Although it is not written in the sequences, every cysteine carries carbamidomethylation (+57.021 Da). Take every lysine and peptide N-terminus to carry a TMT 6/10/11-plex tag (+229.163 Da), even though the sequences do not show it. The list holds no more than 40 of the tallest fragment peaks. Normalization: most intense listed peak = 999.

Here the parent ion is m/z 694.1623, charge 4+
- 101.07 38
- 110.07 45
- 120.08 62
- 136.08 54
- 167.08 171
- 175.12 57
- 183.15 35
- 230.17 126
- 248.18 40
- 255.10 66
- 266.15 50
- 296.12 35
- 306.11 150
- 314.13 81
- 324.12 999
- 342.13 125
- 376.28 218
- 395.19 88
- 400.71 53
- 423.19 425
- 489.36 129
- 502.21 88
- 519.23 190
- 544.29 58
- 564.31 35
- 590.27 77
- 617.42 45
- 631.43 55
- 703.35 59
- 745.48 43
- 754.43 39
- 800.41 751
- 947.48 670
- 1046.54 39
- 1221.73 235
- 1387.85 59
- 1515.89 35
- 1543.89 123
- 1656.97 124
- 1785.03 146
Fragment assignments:
mz,ion
376.28,y1
489.36,y2
617.42,y3
745.48,y4
1221.73,b7
1543.89,b11
1656.97,b12
1785.03,b13
1515.89,a11
101.07,immonium Q
136.08,immonium Y
230.17,intact tag
Best hit: DVLGYSKPPGALQLMQQLK
Probability: 90%
Lower-ranked matches: none
PTMs: only the fixed ones
Theoretical neutral mass: 2772.6180 Da
Error: +0.7 ppm
Backbone bonds with an ion: 8 of 18
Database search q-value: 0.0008
From protein: D-2-hydroxyglutarate dehydrogenase, mitochondrial (D2HGDH, Q8N465)
Protein positions: 484-502

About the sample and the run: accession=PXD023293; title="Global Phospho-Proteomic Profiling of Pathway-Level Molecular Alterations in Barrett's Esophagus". The sample was sourced from Homo sapiens. The sample: material: esophageal biopsy; multiplexed: Barrett's esophagus, paired adjacent normal and non-Barrett's control biopsies. The proteins had been digested by trypsin. Acquisition instrument: Q Exactive HF-X. Fragment m/z values are singly charged equivalents where a charge could be assigned, and as recorded otherwise.